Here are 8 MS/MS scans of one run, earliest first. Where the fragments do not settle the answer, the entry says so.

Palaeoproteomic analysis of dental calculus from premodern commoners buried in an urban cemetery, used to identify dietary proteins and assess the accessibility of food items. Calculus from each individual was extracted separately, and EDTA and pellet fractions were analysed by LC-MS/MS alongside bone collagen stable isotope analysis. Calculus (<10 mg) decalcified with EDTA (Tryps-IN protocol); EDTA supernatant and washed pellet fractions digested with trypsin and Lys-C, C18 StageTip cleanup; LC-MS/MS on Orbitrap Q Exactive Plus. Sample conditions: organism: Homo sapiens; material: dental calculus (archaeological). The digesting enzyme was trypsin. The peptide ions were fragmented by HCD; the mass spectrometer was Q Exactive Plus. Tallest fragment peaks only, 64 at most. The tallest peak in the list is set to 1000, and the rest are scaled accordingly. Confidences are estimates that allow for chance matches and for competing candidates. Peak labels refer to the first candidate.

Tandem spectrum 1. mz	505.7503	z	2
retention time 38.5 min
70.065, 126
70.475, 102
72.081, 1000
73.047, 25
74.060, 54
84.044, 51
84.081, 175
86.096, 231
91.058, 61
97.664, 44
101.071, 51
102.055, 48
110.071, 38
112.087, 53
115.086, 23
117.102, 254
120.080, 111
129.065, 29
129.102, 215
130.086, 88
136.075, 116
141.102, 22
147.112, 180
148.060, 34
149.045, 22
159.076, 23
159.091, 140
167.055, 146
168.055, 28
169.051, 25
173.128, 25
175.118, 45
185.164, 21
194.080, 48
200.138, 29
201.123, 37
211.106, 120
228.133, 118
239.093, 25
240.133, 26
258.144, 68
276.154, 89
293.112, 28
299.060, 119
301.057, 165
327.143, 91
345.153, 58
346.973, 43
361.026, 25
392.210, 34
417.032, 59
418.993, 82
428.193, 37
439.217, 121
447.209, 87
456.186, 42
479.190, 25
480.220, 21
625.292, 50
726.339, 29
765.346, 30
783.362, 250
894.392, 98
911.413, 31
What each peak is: {"147.112": "y1 +K", "276.154": "y2 +Q[+0.9840]", "439.217": "y3 +Y", "625.292": "y4 +W", "726.339": "y5 +T", "783.362": "y6 +G", "911.413": "y7 +Q", "228.133": "b2 +VQ", "129.102": "y1-H2O", "130.086": "y1-NH3", "258.144": "y2-H2O", "765.346": "y6-H2O", "894.392": "y7-NH3", "447.209": "y7-H2O^2", "211.106": "b2-NH3", "200.138": "a2", "159.076": "internal-GT", "293.112": "internal-YQ[+0.9840]", "327.143": "internal-GTW-H2O", "345.153": "internal-GTW", "479.190": "internal-WYQ[+0.9840]", "72.081": "imm. V", "74.060": "imm. T", "84.044": "imm. Q-NH3", "84.081": "imm. K-NH3", "101.071": "imm. Q", "136.075": "imm. Y", "159.091": "imm. W"}
Candidate: VQGTWYQ[+0.9840]K [secure, 99%]
Modifications: deamidation on Q7; Calculated mass: 1009.4869 Da; Share of listed intensity explained: 60%; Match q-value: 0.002; Order taken from the database: none

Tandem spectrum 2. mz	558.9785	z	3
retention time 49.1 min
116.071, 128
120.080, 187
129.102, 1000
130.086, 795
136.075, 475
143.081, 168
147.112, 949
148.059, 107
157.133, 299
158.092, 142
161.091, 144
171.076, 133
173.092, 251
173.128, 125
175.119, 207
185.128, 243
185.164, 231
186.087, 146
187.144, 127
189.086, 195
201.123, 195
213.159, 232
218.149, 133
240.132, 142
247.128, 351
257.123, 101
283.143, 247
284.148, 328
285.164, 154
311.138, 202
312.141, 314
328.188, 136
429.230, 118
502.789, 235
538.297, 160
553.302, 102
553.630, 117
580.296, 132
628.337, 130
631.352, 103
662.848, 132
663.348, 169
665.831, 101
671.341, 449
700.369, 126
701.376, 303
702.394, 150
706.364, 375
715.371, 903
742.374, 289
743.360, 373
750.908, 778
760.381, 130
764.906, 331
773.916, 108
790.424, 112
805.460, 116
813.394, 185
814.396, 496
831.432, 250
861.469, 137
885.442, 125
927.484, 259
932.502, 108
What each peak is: {"147.112": "y1 +K", "502.789": "y9^2", "285.164": "b2 +RQ", "671.341": "b6", "885.442": "b8 +VD", "628.337": "b11^2 +RTI", "715.371": "b13^2 +SS", "764.906": "b14^2 +V", "129.102": "y1-H2O", "130.086": "y1-NH3", "750.908": "y14-H2O^2", "662.848": "b12-H2O^2", "663.348": "b12-NH3^2", "706.364": "b13-H2O^2", "553.302": "precursor-NH3^3"}
Candidate: RQAVTN[+0.9840]VDRTISSVK [outside chance, 35%] / RQAVTN[+0.9840]VDRTLSSVK [outside chance, 20%] / another sequence or form [uncertain, 45%]
The I/L forms fit the peaks equally well.

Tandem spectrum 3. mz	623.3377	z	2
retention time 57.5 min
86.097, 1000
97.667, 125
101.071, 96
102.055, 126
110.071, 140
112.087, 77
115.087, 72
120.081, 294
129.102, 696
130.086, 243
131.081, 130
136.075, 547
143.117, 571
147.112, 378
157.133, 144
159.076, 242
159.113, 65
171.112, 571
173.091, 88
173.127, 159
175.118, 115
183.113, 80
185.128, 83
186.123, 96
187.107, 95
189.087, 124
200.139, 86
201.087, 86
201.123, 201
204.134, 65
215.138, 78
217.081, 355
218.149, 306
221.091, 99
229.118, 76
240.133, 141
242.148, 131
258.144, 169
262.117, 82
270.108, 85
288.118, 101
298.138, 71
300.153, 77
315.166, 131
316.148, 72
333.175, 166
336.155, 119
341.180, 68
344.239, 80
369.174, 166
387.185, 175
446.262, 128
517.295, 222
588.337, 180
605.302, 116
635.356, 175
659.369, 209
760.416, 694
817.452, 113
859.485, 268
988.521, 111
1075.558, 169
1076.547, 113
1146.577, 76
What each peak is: {"147.112": "y1 +K", "218.149": "y2 +A", "333.175": "y3 +D", "446.262": "y4 +L", "517.295": "y5 +A", "588.337": "y6 +A", "659.369": "y7 +A", "760.416": "y8 +T", "859.485": "y9 +V", "988.521": "y10 +E", "1075.558": "y11 +S", "171.112": "b2 +VA", "258.144": "b3 +S", "387.185": "b4 +E", "129.102": "y1-H2O", "130.086": "y1-NH3", "200.139": "y2-H2O", "201.123": "y2-NH3", "315.166": "y3-H2O", "316.148": "y3-NH3", "240.133": "b3-H2O", "369.174": "b4-H2O", "143.117": "a2", "131.081": "internal-AS-CO", "157.133": "internal-AL-CO", "159.076": "internal-AS", "173.091": "internal-TA", "185.128": "internal-AL", "189.087": "internal-SE-CO", "217.081": "internal-SE", "229.118": "internal-EV", "270.108": "internal-ASE-H2O", "288.118": "internal-ASE", "300.153": "internal-ALD", "86.097": "imm. L/I", "102.055": "imm. E"}
Candidate: VASEVTAAALDAK [secure, 99%]
Modifications: none; Calculated mass: 1244.6612 Da; Share of listed intensity explained: 72%; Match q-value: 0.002; Order taken from the database: V1-A2

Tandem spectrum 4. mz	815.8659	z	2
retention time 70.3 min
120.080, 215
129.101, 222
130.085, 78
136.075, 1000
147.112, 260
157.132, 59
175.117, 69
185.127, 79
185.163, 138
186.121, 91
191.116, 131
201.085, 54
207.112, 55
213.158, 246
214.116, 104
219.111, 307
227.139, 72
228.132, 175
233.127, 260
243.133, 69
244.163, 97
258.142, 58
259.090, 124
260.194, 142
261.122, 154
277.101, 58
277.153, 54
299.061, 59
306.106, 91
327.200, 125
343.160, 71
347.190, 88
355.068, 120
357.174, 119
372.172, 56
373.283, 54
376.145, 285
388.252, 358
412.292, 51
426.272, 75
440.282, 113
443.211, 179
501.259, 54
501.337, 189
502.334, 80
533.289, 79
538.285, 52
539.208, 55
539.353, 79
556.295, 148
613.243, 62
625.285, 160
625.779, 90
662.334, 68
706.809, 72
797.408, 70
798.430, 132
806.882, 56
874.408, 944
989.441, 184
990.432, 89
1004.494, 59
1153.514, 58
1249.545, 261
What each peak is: {"147.112": "y1 +K", "244.163": "y2 +P", "533.289": "y5 +TTS", "662.334": "y6 +E", "874.408": "y8 +PN[+0.9840]", "989.441": "y9 +D", "1249.545": "y11 +PY", "625.285": "y11^2", "706.809": "y12^2 +Y", "219.111": "b2 +FA", "129.101": "y1-H2O", "130.085": "y1-NH3", "227.139": "y2-NH3", "191.116": "a2", "233.127": "internal-YP-CO", "261.122": "internal-YP", "376.145": "internal-PYD", "539.208": "internal-YPYD", "120.080": "imm. F", "136.075": "imm. Y"}
Candidate: FAYPYDPN[+0.9840]ETTSPK [secure, 98%]
Modifications: deamidation on N8; Calculated mass: 1629.7199 Da; Share of listed intensity explained: 53%; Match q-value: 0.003; Order taken from the database: F1-A2, P4-Y5, P7-N8, T10-S12

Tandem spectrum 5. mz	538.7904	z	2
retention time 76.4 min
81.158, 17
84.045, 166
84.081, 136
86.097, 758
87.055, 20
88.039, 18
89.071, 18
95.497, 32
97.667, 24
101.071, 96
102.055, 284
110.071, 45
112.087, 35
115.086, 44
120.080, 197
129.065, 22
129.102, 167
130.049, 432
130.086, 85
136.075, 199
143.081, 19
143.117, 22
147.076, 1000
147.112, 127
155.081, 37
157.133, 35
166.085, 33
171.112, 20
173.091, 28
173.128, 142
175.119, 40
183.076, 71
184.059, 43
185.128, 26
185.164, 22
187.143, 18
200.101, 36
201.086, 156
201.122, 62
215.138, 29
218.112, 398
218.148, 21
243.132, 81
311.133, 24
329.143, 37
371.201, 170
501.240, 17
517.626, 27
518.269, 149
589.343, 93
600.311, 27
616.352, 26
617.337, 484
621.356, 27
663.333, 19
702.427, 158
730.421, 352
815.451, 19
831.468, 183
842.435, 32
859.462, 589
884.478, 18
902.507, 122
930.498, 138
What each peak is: {"147.076": "y1 +Q", "218.112": "y2 +A", "371.201": "b3 +RVD", "518.269": "b4 +F", "617.337": "b5 +V", "730.421": "b6 +I", "859.462": "b7 +E", "930.498": "b8 +A", "129.065": "y1-H2O", "130.049": "y1-NH3", "200.101": "y2-H2O", "201.086": "y2-NH3", "329.143": "y3-H2O", "501.240": "b4-NH3", "600.311": "b5-NH3", "842.435": "b7-NH3", "589.343": "a5", "702.427": "a6", "831.468": "a7", "902.507": "a8", "215.138": "internal-IE-CO", "243.132": "internal-IE", "84.045": "imm. E-H2O", "86.097": "imm. L/I", "88.039": "imm. D", "101.071": "imm. Q", "102.055": "imm. E", "112.087": "imm. R-NH3", "120.080": "imm. F"}
Candidate: RVDFVIEAQ [secure, 99%]
Modifications: none; Calculated mass: 1075.5662 Da; Share of listed intensity explained: 78%; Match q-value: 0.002; Order taken from the database: R1-D3

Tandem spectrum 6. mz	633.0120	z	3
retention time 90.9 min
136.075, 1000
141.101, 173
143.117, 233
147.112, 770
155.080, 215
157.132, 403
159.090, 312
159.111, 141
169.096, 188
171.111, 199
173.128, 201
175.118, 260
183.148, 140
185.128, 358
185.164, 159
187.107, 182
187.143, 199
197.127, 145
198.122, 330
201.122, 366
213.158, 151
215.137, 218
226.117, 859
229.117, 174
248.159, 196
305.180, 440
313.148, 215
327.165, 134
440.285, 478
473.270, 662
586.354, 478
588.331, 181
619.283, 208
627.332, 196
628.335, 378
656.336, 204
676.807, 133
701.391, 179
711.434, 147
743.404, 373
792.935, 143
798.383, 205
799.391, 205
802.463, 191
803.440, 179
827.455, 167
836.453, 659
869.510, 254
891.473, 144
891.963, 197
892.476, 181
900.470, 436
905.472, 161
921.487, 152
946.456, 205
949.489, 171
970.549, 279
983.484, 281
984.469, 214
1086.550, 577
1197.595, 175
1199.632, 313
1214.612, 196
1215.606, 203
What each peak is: {"147.112": "y1 +K", "248.159": "y2 +T", "305.180": "y3 +G", "473.270": "y5 +PA", "586.354": "y6 +L", "743.404": "y13^2", "792.935": "y14^2 +V", "836.453": "y15^2 +S", "226.117": "b2 +PQ", "313.148": "b3 +S", "656.336": "b11^2", "827.455": "y15-H2O^2", "891.473": "y16-H2O^2", "891.963": "y16-NH3^2", "198.122": "a2", "627.332": "precursor-NH3^3", "327.165": "internal-PAGT", "159.090": "imm. W"}
Candidate: PQSVWIERTVDLPAGTK [secure, 99%]
Modifications: none; Calculated mass: 1896.0105 Da; Share of listed intensity explained: 36%; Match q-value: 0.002; Order taken from the database: P1-Q2, W5-D11, P13-A14

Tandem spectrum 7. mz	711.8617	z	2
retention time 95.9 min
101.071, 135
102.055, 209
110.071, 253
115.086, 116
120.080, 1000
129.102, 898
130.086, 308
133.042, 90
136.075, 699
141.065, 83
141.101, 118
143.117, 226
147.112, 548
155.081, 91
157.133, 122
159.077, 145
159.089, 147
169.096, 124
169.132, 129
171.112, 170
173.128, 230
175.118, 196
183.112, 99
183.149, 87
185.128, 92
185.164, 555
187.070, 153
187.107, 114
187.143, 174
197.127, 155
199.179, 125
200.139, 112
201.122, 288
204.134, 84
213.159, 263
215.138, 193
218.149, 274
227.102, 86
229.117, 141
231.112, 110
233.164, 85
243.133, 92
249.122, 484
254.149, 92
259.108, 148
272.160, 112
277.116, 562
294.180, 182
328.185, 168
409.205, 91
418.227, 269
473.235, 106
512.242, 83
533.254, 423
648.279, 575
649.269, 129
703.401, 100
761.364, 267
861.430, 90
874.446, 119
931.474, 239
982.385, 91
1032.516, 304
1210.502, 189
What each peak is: {"147.112": "y1 +K", "218.149": "y2 +A", "418.227": "y4 +AE", "533.254": "y5 +D", "648.279": "y6 +D", "761.364": "y7 +I", "874.446": "y8 +L", "931.474": "y9 +G", "1032.516": "y10 +T", "277.116": "b2 +EF", "129.102": "y1-H2O", "130.086": "y1-NH3", "200.139": "y2-H2O", "201.122": "y2-NH3", "259.108": "b2-H2O", "473.235": "b4-H2O", "102.055": "a1", "249.122": "a2", "141.065": "internal-TG-H2O", "143.117": "internal-GL-CO", "159.077": "internal-TG", "171.112": "internal-GL", "187.070": "internal-DA", "187.143": "internal-IT-CO", "197.127": "internal-IT-H2O", "215.138": "internal-IT", "229.117": "internal-ID", "254.149": "internal-ITG-H2O", "272.160": "internal-ITG", "120.080": "imm. F"}
Candidate: EFITGLIDDAEAK picked at isotope +1 [secure, 99%]
Modifications: none; Calculated mass: 1420.7086 Da; Share of listed intensity explained: 62%; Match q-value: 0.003; Order taken from the database: E1-F2, A10-E11

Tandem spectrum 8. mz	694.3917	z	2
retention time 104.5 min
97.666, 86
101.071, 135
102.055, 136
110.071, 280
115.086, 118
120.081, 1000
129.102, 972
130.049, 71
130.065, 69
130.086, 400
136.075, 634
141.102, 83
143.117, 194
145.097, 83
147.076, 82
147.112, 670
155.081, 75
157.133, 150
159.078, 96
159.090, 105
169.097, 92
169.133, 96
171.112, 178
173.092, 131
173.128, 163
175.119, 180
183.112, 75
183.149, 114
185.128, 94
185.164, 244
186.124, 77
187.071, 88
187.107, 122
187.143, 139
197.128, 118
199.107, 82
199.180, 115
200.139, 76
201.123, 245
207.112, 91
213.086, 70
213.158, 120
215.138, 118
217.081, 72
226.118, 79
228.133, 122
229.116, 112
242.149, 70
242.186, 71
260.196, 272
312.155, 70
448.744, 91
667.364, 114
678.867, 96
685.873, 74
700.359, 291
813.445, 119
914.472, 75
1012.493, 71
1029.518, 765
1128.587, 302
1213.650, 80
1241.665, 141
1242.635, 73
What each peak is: {"147.112": "y1 +K", "260.196": "y2 +L", "700.359": "b6", "813.445": "b7 +L", "1029.518": "b9 +TD", "1128.587": "b10 +V", "1241.665": "b11 +L", "129.102": "y1-H2O", "130.086": "y1-NH3", "242.186": "y2-H2O", "914.472": "y8-H2O", "448.744": "b8-H2O^2", "1012.493": "b9-NH3", "685.873": "precursor-NH3^2", "102.055": "imm. E"}
Candidate: RVSLEN[+0.9840]LTDVLK [favoured, 80%] / another sequence or form [outside chance, 20%]